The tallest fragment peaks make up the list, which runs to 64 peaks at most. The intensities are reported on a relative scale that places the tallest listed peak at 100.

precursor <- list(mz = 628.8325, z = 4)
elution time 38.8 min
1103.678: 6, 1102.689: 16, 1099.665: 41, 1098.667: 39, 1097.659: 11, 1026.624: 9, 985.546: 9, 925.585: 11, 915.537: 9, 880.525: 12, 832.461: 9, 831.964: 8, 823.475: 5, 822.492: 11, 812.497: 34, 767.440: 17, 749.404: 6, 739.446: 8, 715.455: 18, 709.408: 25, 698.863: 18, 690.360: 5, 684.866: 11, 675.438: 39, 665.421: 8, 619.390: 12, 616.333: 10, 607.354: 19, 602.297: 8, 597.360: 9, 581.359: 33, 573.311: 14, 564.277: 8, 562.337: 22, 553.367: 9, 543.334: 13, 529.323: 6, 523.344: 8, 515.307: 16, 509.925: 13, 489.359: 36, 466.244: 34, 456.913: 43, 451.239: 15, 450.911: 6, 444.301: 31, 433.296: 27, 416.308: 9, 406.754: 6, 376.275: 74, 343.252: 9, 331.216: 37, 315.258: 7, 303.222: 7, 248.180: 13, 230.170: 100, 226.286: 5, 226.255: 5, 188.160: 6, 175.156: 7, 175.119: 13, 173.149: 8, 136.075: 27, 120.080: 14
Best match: (tmt)-DQEEGK(tmt)NHMYLFEGK(tmt)
Match confidence: confident, 99%
PTMs: a TMT 6/10/11-plex tag on the N-terminus, a TMT 6/10/11-plex tag on K6 and a TMT 6/10/11-plex tag on K15
Calculated monoisotopic mass: 2511.3036 Da
Share of listed intensity explained: 36%
Bonds covered: 9 of 14
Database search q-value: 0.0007
Source protein: Chromodomain-helicase-DNA-binding protein 1-like (CHD1L, Q86WJ1)
Location: 564-578
Organism: Homo sapiens
Interpreted peaks: 120.080 is imm F; 136.075 is imm Y; 230.170 is intact tag; 376.275 is y1; 433.296 is y2; 466.244 is b8+++; 509.925 is b9+++; 562.337 is y3; 564.277 is b10+++; 573.311 is b6++; 602.297 is b3; 698.863 is b8++; 709.408 is y4; 822.492 is y5; 985.546 is y6

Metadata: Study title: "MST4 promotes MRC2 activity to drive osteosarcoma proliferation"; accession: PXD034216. Source species: Homo sapiens. The digesting enzyme was trypsin. Spectra were recorded on Orbitrap Fusion using HCD fragmentation.